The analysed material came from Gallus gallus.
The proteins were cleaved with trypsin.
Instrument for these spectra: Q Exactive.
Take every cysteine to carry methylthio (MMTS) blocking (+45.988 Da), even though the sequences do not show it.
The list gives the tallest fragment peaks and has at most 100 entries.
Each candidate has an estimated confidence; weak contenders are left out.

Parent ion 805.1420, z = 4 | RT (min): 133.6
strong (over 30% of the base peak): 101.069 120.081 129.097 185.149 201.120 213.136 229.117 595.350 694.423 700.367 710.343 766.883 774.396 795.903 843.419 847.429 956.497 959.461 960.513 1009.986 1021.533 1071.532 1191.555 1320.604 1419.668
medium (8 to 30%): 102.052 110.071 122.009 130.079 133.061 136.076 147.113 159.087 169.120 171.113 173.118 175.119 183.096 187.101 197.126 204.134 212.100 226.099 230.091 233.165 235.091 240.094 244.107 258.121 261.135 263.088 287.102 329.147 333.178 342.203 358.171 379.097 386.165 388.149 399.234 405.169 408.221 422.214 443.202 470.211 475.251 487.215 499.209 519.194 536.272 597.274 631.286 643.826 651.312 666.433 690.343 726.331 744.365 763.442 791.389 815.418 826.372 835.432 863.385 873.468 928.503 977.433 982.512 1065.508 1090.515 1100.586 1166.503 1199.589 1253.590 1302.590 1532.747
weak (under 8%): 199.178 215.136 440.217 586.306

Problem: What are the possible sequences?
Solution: LERPVVCIDQTGDNVIVETLNHETYEGK [99%]

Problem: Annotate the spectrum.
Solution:
147.113 → y1
204.134 → y2
333.178 → y3
726.331 → y6
863.385 → y7
977.433 → y8
1090.515 → y9
1191.555 → y10
1320.604 → y11
1419.668 → y12
710.343 → y12++
1532.747 → y13
766.883 → y13++
959.461 → y17++
1009.986 → y18++
399.234 → b3
595.350 → b5
694.423 → b6
843.419 → b7
422.214 → b7++
956.497 → b8
1071.532 → b9
536.272 → b9++
1199.589 → b10
1302.590 → y11-H2O
1065.508 → y19-NH3++
215.136 → a2
666.433 → a6
329.147 → internal DNV
342.203 → internal IVE
386.165 → internal GDNV
110.071 → Imm-H
136.076 → Imm-Y

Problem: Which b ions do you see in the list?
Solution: b3, b5, b6, b7, b8, b9 and b10.